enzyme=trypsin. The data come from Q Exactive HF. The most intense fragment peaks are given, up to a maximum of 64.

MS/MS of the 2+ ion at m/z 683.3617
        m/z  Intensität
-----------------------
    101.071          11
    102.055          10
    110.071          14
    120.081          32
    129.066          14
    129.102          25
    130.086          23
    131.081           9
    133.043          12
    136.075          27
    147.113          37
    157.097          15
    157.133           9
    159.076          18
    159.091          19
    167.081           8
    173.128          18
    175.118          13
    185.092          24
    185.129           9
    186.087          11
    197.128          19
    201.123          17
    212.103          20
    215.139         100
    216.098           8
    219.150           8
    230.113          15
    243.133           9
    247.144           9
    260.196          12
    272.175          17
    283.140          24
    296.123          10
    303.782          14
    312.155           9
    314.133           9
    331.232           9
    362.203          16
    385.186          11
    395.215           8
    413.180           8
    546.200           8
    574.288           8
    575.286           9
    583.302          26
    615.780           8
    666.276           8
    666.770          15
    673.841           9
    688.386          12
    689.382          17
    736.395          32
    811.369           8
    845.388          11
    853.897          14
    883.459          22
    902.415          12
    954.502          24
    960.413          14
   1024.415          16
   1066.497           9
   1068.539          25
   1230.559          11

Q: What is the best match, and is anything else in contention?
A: ISPNAFFQVNTK
Assignment confidence: 99%

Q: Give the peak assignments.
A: 147.113 is y1 | 362.203 is y3 | 736.395 is y6 | 883.459 is y7 | 954.502 is y8 | 1068.539 is y9 | 583.302 is y10²⁺ | 201.123 is b2 | 129.102 is y1-H2O | 130.086 is y1-NH3 | 173.128 is a2 | 283.140 is PNA internal | 101.071 is Q immonium | 120.081 is F immonium

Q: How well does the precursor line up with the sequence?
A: The mass error is 0.0 ppm, as the calculated m/z is 683.3617.